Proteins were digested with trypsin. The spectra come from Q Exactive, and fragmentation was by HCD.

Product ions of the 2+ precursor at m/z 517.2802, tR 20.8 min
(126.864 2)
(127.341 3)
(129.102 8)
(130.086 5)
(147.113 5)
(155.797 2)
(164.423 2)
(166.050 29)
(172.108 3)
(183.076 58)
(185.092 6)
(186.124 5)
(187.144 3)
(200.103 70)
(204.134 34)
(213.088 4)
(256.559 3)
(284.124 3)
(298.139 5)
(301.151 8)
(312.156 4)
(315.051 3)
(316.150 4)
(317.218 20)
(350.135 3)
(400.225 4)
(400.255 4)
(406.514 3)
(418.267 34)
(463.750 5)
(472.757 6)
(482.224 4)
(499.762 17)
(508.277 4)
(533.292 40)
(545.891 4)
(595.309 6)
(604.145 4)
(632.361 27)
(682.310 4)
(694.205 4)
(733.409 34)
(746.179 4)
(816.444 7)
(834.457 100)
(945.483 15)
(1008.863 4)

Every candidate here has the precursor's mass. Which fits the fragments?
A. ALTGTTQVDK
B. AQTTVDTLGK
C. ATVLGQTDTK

B - AQTTVDTLGK. The number of matched b and y ions is 1 for A, 10 for B and 1 for C.

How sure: 99%
Explained peaks:
  834.457 y8
  200.103 b2
  183.076 b2-NH3
  533.292 y5
  204.134 y2
  733.409 y7
  418.267 y4
  632.361 y6
  317.218 y3
  945.483 y9-NH3
  301.151 b3
  129.102 y1-H2O
  816.444 y8-H2O
  472.757 y9-H2O++
  147.113 y1
  130.086 y1-NH3
  186.124 y2-H2O
  298.139 internal TVD-H2O
  316.150 internal TVD
  508.277 precursor-H2O++
  400.255 y4-H2O
  172.108 a2
  284.124 b3-NH3